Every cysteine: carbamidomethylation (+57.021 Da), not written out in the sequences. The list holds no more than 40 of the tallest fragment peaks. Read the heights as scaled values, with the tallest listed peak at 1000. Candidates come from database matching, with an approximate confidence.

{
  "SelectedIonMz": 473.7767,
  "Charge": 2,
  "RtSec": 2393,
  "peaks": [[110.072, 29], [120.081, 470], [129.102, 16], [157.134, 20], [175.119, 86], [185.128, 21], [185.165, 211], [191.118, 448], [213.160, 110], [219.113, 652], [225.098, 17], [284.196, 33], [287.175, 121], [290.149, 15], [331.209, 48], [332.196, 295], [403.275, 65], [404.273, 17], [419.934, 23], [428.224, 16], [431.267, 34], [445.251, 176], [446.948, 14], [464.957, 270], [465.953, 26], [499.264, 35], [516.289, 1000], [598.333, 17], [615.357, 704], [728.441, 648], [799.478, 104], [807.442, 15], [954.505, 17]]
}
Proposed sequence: FALVANGVR
Probability: 0.99
PTMs: none
Molecular formula: C43H71N13O11
Calculated monoisotopic mass: 945.5396 Da
Matched intensity: 89%
Cleavages seen: 7 of 8
Residues whose order the peaks leave open: G7-V8
Identified fragments:
| m/z | ion |
|---|---|
| 120.08 | immonium F |
| 157.13 | internal-AL-CO |
| 175.12 | y1 |
| 185.13 | internal-AL |
| 185.17 | internal-LV-CO |
| 191.12 | a2 |
| 213.16 | internal-LV |
| 219.11 | b2 |
| 284.20 | internal-ALV |
| 331.21 | y3 |
| 332.20 | b3 |
| 428.22 | y4-NH3 |
| 431.27 | b4 |
| 445.25 | y4 |
| 499.26 | y5-NH3 |
| 516.29 | y5 |
| 598.33 | b6-H2O |
| 615.36 | y6 |
| 728.44 | y7 |
| 799.48 | y8 |

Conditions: The sample derives from Homo sapiens. Precursor fragmentation: HCD.